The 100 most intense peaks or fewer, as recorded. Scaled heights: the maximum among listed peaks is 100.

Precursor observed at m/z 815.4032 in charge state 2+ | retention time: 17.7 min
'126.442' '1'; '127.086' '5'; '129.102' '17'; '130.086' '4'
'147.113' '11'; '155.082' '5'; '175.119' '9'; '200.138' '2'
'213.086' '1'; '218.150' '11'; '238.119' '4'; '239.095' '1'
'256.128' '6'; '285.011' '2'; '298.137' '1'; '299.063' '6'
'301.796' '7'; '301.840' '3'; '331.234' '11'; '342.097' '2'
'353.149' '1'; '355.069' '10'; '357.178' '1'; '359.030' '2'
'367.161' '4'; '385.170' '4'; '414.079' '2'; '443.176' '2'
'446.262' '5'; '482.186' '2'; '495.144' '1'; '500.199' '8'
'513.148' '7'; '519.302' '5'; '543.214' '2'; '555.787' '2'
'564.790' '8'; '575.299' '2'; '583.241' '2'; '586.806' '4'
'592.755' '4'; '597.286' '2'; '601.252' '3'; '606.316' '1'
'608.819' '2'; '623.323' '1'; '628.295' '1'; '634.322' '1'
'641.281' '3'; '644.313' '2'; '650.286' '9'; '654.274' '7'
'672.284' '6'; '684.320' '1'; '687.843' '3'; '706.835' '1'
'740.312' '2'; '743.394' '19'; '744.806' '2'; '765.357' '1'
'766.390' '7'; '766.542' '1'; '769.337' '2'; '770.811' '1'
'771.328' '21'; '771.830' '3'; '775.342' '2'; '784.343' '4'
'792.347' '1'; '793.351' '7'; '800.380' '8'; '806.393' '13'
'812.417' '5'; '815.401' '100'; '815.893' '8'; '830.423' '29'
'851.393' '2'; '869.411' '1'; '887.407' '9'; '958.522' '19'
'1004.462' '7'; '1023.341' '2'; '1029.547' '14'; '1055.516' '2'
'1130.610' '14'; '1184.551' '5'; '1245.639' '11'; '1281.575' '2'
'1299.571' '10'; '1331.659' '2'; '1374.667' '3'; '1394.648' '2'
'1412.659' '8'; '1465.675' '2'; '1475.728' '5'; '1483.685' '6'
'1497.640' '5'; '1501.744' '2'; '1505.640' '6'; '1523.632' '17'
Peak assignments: a2 (127.086), y1-H2O (129.102), y1-NH3 (130.086), y1 (147.113), b2 (155.082), y2-H2O (200.138), y2 (218.150), b3-H2O (238.119), b3 (256.128), y3 (331.234), a4 (357.178), b4-H2O (367.161), b4 (385.170), PTED internal (443.176), y4 (446.262), b5-H2O (482.186), b5 (500.199), y5 (575.299), b6-H2O (583.241), PAEDLA internal (597.286), b6 (601.252), y12++ (623.323), b13-H2O++ (641.281), b13++ (650.286), b7-H2O (654.274), b7 (672.284), y13++ (687.843), b14++ (706.835), y7 (743.394), b8 (800.380), parent-H2O++ (806.393), y8-H2O (812.417), parent++ (815.401), y8 (830.423), b9-H2O (869.411), b9 (887.407), y9 (958.522), y10 (1029.547), b11 (1055.516), y11 (1130.610), b12 (1184.551), y12 (1245.639), b13-H2O (1281.575), b13 (1299.571), y13 (1374.667), b14-H2O (1394.648), b14 (1412.659), b15-H2O (1465.675), y14 (1475.728), b15 (1483.685)
Potential peptides: {"GPTEDTAKSPAEDLAK": "99%"}
Chemical formula: C68H112N18O28
Monoisotopic mass: 1628.7893 Da
Cleavages seen: 13 of 15
From protein: Uncharacterized protein (SMACR_07660, A0A8S8ZEJ4)
Protein positions: 139-154
Species: Sordaria macrospora
Observed mass: 1628.792 Da
Residues whose order the peaks leave open: G1-P2, P10-A11

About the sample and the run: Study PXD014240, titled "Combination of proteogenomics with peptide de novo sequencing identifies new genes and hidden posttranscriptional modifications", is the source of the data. The sample is from Sordaria macrospora. Experimental condition: strain: R19027 (wild type); genotype: wild type; genome: PRJNA391581; material: mycelium; time: 7 days; medium: BMM liquid medium; method: trypsin digestion, pH 8. Cleavage enzyme: trypsin.